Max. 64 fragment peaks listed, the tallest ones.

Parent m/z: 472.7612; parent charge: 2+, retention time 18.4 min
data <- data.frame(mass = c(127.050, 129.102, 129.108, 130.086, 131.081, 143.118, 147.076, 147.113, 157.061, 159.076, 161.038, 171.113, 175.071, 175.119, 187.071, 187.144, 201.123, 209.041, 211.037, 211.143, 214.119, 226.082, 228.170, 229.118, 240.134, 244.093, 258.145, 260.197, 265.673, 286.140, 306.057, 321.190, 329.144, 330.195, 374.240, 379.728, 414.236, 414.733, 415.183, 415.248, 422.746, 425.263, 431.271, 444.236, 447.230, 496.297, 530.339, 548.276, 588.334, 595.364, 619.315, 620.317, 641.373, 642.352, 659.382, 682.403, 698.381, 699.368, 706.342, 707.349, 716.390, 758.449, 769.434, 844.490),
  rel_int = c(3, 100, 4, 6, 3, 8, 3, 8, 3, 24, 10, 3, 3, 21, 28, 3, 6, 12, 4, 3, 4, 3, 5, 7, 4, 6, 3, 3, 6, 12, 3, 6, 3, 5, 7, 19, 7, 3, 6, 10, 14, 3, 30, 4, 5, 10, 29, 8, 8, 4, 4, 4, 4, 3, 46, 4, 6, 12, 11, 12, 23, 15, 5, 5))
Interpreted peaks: 147.113 = y1 +K, 260.197 = y2 +I, 374.240 = y3 +N, 530.339 = y4 +R, 265.673 = y4++, 659.382 = y5 +E, 330.195 = y5++, 758.449 = y6 +V, 379.728 = y6++, 415.248 = y7++ +A, 187.071 = b2 +DA, 286.140 = b3 +V, 415.183 = b4 +E, 129.102 = y1-H2O, 130.086 = y1-NH3, 641.373 = y5-H2O, 642.352 = y5-NH3, 321.190 = y5-H2O++, 159.076 = a2, 258.145 = a3
Best candidate: DAVERNIK [99%]
Molecular formula: C39H69N13O14
Calculated mass: 943.5087 Da
Error: -0.9 ppm
Bond coverage: 7 of 7
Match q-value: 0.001
Protein: Hflx-type G domain-containing protein (AXG93_500s1000, A0A176WRM1)
Position in protein: 603-610
Organism: Marchantia polymorpha
Precursor neutral mass: 943.508 Da

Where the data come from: The biological material was derived from Marchantia polymorpha. Digest: trypsin. Run on Orbitrap Exploris 480, fragmented with HCD.